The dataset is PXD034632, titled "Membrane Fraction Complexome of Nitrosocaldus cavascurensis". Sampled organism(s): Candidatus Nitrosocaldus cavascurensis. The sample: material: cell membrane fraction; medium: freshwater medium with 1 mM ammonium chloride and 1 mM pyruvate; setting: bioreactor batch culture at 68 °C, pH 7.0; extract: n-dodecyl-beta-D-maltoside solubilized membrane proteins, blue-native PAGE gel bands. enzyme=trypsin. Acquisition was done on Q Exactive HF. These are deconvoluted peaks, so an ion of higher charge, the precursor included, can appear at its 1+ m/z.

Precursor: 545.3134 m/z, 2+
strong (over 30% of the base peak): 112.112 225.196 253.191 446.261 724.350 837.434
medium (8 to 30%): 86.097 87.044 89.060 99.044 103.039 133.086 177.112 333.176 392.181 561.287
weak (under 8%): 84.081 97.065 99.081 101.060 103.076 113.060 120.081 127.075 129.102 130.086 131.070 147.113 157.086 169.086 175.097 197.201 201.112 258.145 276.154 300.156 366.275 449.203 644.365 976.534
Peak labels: 147.113 y1 +K; 276.154 y2 +E; 333.176 y3 +G; 446.261 y4 +I; 561.287 y5 +D; 724.350 y6 +Y; 837.434 y7 +I; 253.191 b2 +(+26.02)-LL; 366.275 b3 +I; 644.365 b5 +YD; 129.102 y1-H2O; 130.086 y1-NH3; 258.145 y2-H2O; 112.112 a1; 225.196 a2; 300.156 internal-IGE; 392.181 internal-IYD; 449.203 internal-YDIG; 84.081 immonium K-NH3; 86.097 immonium L/I
Candidate sequences:
1. (+26.02)-LLIYDIGEK, probability 0.40